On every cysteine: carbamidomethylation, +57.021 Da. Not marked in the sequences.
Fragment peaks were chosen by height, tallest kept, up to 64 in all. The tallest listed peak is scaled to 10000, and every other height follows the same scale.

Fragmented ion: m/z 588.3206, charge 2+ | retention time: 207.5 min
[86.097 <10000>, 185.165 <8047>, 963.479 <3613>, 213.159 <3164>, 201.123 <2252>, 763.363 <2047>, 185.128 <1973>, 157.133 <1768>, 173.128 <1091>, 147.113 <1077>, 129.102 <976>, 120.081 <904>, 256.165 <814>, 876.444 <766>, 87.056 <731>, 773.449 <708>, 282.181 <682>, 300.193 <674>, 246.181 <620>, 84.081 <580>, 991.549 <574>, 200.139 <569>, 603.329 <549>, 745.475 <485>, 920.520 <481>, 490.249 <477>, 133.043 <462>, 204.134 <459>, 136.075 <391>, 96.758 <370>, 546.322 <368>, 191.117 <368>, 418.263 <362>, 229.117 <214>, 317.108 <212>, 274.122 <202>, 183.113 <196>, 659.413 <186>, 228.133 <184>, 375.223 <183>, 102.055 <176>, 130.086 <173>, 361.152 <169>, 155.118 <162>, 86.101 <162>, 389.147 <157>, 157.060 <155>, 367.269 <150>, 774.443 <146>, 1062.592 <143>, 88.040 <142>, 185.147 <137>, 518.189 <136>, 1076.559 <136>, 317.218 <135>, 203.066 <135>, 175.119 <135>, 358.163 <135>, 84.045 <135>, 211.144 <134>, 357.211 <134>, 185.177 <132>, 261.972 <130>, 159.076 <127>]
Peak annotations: 147.11 = y1 +K | 246.18 = y2 +V | 375.22 = y3 +E | 490.25 = y4 +D | 603.33 = y5 +L | 763.36 = y6 +C | 876.44 = y7 +L | 963.48 = y8 +S | 1076.56 = y9 +L | 213.16 = b2 +VL | 300.19 = b3 +S | 129.10 = y1-H2O | 130.09 = y1-NH3 | 357.21 = y3-H2O | 282.18 = b3-H2O | 185.17 = a2 | 173.13 = internal LS-CO | 183.11 = internal LS-H2O | 201.12 = internal LS | 229.12 = internal LD | 274.12 = internal LC | 358.16 = internal LDE | 361.15 = internal SLC | 389.15 = internal CLD | 518.19 = internal CLDE | 84.05 = imm E-H2O | 84.08 = imm K-NH3 | 86.10 = imm L/I | 88.04 = imm D | 102.06 = imm E | 133.04 = imm C(cam)
Candidates, best first:
#1 VLSLCLDEVK (confidence 99%)
Precursor mass error: -0.1 ppm; Share of listed intensity explained: 74%; Bonds covered: 9 of 9; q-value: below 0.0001; Protein: Proteasome subunit beta (TRIADDRAFT_50465, B3S239); Residues: 159-168
Likely co-fragmented peptide: IAAFNIQTLGK, 2+, precursor 588.34. Ions: 185.13 = b2 | 204.13 = y2 | 256.17 = b3 | 317.22 = y3 | 418.26 = y4 | 546.32 = y5 | 773.45 = y7 | 920.52 = y8 | 991.55 = y9 | 1062.59 = y10

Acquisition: Species: Trichoplax sp. H2. Conditions of this sample: material: whole animals. Protease: trypsin. Note that the data were acquired on Q Exactive with HCD fragmentation.